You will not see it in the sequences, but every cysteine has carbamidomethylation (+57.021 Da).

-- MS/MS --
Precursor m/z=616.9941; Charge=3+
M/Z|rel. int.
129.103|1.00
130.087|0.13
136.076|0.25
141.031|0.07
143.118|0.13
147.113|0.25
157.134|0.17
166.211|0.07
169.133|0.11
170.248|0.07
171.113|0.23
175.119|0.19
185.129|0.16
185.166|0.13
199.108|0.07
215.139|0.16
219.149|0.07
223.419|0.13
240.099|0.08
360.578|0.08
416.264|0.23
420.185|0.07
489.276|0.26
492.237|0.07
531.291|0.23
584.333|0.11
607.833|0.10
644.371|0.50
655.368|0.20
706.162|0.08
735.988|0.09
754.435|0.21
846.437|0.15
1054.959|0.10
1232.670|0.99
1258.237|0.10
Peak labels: 175.119 y1 +R | 416.264 y4 +AAV | 531.291 y5 +D | 644.371 y6 +L | 489.276 y9++ +YAV | 185.129 b2 +LA | 157.134 a2 | 136.076 imm. Y
ID: LASEKIDDYAVLDAAVR - fairly high
Modified residues: none | Chemical formula: C81H133N21O28 | Calculated mass: 1847.9629 Da | Bond coverage: 6 of 16 | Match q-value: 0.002 | Protein's organism: Nitrososphaera viennensis | Precursor neutral mass: 1847.960 Da

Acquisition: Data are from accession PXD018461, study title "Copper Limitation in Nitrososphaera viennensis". The sample was taken from Nitrososphaera viennensis EN76. Sample conditions: strain: EN76; material: cells; treatment: copper limitation (TETA chelator); time: 13 days; extract: TRIzol protein extract. Enzyme: trypsin. Acquisition was done on Q Exactive Plus. Where isotope peaks gave a fragment's charge, it was converted to its singly charged m/z.